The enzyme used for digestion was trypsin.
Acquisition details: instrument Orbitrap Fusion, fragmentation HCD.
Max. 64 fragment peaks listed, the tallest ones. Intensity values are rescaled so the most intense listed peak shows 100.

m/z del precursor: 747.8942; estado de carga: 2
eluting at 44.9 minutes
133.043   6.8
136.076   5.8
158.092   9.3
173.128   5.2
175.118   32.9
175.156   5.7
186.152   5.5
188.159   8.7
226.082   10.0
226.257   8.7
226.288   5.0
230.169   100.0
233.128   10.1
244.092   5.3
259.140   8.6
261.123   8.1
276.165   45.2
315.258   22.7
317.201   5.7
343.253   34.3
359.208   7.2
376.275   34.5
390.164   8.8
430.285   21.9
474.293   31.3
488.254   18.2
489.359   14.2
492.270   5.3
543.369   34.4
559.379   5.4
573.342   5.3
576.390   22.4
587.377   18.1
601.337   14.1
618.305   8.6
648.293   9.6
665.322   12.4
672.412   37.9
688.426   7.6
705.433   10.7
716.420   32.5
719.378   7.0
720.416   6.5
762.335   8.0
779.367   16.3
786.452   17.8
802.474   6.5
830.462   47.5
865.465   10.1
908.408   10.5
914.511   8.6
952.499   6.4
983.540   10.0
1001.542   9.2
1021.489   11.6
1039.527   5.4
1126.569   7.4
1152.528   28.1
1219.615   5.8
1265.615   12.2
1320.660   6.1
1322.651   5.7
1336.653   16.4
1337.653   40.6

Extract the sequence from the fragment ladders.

Since the precursor at m/z 747.8942 has charge 2+, its neutral mass is 1493.774 Da.

y series (read from the C-terminus; start 19.018, water plus a proton):
y1 175.118: +156.100 = R
y2 276.165: +101.047 = T
y(n) 665.322: +389.157 = a stretch that the mass alone does not identify
y(n) 779.367: +114.045 = N
y(n) 908.408: +129.041 = E
y(n) 1021.489: +113.081 = L/I
y(n) 1152.528: +131.039 = M
Step from the last y ion to MH+: 342.25 = L/I with the terminal +229.16

b series, read from the N-terminus, starting from a proton (1.007):
b1 343.253: +342.246 = L/I with the terminal +229.16
b2 474.293: +131.040 = M
b3 587.377: +113.084 = L/I
b4 716.420: +129.043 = E
b5 830.462: +114.042 = N
b(n) 1219.615: +389.153 = a stretch that the mass alone does not identify
b(n) 1320.660: +101.045 = T
MH+ less water exceeds the last b ion by 156.11, corresponding to R

Result: (tmt)-LMLEN[389.153 Da]TR, incomplete where a mass is shown. I and L are not distinguished.

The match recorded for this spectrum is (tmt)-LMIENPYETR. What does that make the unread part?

PYE weighs 389.159, for the gap of 389.153.
Its calculated mass is 1493.775 Da, and the precursor gives 1493.774.

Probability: 0.99
What each peak is:
136.076 Y immonium
158.092 y1-NH3
175.118 y1
230.169 cleaved tag
259.140 y2-NH3
276.165 y2
315.258 a1
343.253 b1
390.164 internal-PYE
474.293 b2
559.379 a3
587.377 b3
648.293 y5-NH3
665.322 y5
688.426 a4
716.420 b4
762.335 y6-NH3
779.367 y6
830.462 b5
908.408 y7
1021.489 y8
1152.528 y9
1219.615 b8
1320.660 b9